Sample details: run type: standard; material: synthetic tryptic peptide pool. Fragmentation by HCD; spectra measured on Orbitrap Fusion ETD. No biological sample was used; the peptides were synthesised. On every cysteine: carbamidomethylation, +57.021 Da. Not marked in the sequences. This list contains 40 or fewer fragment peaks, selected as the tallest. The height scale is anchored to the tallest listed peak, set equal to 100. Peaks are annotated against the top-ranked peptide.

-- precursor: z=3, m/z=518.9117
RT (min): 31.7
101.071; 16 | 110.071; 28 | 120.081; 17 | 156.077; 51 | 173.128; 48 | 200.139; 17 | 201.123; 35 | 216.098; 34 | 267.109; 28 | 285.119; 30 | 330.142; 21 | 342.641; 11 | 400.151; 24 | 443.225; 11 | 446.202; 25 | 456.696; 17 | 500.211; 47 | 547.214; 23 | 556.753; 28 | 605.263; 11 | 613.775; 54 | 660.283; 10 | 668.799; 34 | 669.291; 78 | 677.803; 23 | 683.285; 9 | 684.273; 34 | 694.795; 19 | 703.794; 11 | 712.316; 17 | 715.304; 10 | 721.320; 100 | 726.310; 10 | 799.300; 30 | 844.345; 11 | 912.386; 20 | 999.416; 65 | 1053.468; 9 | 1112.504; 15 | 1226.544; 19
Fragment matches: y1 156.08 | y2 285.12 | y4 547.21 | y5 684.27 | y5^2 342.64 | y6 799.30 | y7 912.39 | y7^2 456.70 | y8 999.42 | y8^2 500.21 | y9 1112.50 | y9^2 556.75 | y10 1226.54 | y10^2 613.78 | y11^2 677.80 | y12^2 721.32 | b2 201.12 | b4 443.23 | y2-H2O 267.11 | y10-NH3^2 605.26 | y11-H2O^2 668.80 | y11-NH3^2 669.29 | y12-H2O^2 712.32 | a2 173.13 | internal SQ 216.10 | internal SQN 330.14 | Imm-Q 101.07 | Imm-H 110.07 | Imm-F 120.08
Best candidate: LSQNLSLDHFDEH
Conf.: secure
PTMs: none; Molecular formula: C67H99N19O24; Monoisotopic mass: 1553.7110 Da; Bonds covered: 11 of 12; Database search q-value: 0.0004; Neutral mass: 1553.713 Da; Peptide ends: one end was not made by the enzyme